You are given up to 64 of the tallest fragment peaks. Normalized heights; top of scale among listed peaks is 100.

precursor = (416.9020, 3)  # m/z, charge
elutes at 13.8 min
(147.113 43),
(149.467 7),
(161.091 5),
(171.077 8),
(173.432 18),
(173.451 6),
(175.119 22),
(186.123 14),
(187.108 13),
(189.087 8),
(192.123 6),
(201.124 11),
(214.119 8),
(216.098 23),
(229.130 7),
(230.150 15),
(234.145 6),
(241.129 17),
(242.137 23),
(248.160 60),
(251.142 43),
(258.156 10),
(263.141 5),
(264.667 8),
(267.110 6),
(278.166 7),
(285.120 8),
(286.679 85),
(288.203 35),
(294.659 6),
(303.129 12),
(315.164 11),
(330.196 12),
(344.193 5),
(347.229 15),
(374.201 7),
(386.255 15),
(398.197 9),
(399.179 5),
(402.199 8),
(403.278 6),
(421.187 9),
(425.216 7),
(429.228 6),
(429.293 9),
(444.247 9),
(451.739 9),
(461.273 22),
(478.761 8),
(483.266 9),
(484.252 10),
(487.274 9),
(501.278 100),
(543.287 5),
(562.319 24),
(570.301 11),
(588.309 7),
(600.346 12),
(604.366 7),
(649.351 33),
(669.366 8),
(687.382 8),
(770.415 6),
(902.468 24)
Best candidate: TRKDVSTNVTK
P(correct): 99%
Modified residues: none
Monoisotopic mass: 1247.6834 Da
Matched intensity: 67%
Bond coverage: 9 of 10
Order taken from the database: T1-R2
Ions assigned: 147.113 (y1+), 161.091 (ST-CO internal), 171.077 (ST-H2O internal), 186.123 (NV-CO internal), 187.108 (VS internal), 189.087 (ST internal), 201.124 (VT internal), 214.119 (NV internal), 216.098 (TN internal), 230.150 (y2-H2O+), 241.129 (b2-NH3+), 242.137 (b4-H2O++), 248.160 (y2+), 251.142 (b4++), 258.156 (b2+), 285.120 (STN-H2O internal), 303.129 (STN internal), 315.164 (TNV internal), 344.193 (b6++), 347.229 (y3+), 386.255 (b3+), 402.199 (VSTN internal), 444.247 (y4-NH3+), 451.739 (b8++), 461.273 (y4+), 483.266 (b4-H2O+), 484.252 (b4-NH3+), 487.274 (y9-H2O++), 501.278 (b4+), 543.287 (b10-NH3++), 562.319 (y5+), 600.346 (b5+), 649.351 (y6+), 669.366 (b6-H2O+), 687.382 (b6+), 770.415 (b7-H2O+), 902.468 (b8+)

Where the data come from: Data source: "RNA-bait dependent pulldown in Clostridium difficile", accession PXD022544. This one is from Clostridioides difficile 630. Sample conditions: strain: 630; material: cell lysate; extract: RNA-bait pull-down eluate (streptavidin beads). For digestion, trypsin was used. Peptides were fragmented with HCD and the spectra were recorded on Orbitrap Fusion.